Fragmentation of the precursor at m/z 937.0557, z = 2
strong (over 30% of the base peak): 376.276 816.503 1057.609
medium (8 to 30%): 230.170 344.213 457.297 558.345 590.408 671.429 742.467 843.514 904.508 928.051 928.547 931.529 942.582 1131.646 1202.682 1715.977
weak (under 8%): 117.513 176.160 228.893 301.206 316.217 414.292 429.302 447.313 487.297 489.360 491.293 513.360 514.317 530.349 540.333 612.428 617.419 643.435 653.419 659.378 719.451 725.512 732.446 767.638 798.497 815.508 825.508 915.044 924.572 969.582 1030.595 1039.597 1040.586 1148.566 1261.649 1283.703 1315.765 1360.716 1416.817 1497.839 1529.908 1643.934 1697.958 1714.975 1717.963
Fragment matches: 230.170 whole tag | 316.217 a(1) | 344.213 b(1) | 376.276 y(1) | 429.302 a(2) | 457.297 b(2) | 489.360 y(2) | 530.349 a(3) | 540.333 b(3)-H2O | 558.345 b(3) | 590.408 y(3) | 643.435 a(4) | 653.419 b(4)-H2O | 671.429 b(4) | 719.451 y(4) | 742.467 b(5) | 798.497 y(5)-H2O | 816.503 y(5) | 825.508 b(6)-H2O | 843.514 b(6) | 924.572 b(7)-H2O | 928.051 prec-H2O(2+) | 928.547 prec-NH3(2+) | 931.529 y(6) | 942.582 b(7) | 1030.595 y(7) | 1039.597 b(8)-H2O | 1040.586 b(8)-NH3 | 1057.609 b(8) | 1131.646 y(8) | 1202.682 y(9) | 1283.703 b(10) | 1315.765 y(10) | 1416.817 y(11) | 1497.839 b(12) | 1529.908 y(12)
First choice: (+229.16)-NLTIATVDPETIK(+229.16)
ID confidence: confident
Chemical formula: C78[13C]8H147N17[15N]2O26
Calculated monoisotopic mass: 1872.0974 Da
Precursor error: -0.3 ppm
Bonds covered: 12 of 12
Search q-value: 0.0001
Precursor neutral mass: 1872.097 Da
Residues whose order the peaks leave open: none

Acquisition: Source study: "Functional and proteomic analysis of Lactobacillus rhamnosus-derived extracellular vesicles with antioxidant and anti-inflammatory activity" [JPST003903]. The sample under study is from Lacticaseibacillus rhamnosus. Vesicles lysed in 8 M urea, reduced with DTT, alkylated with iodoacetamide, trypsin digested, C18 desalted, TMT 6-plex labelled and pooled; nano-LC on PepMap C18 50 cm, 180 min gradient, Orbitrap Exploris 480. Sample details: strain: BS-Pro-8 (KCTC 15876BP); material: bacterial vesicles (extracellular vesicles and cell-derived vesicles, pooled); method: TMT 6-plex, nano-LC C18, Orbitrap Exploris 480; tmt channels: extracellular vesicles and cell-derived vesicles. Protease for the digest: trypsin. Peptide fragmentation: HCD.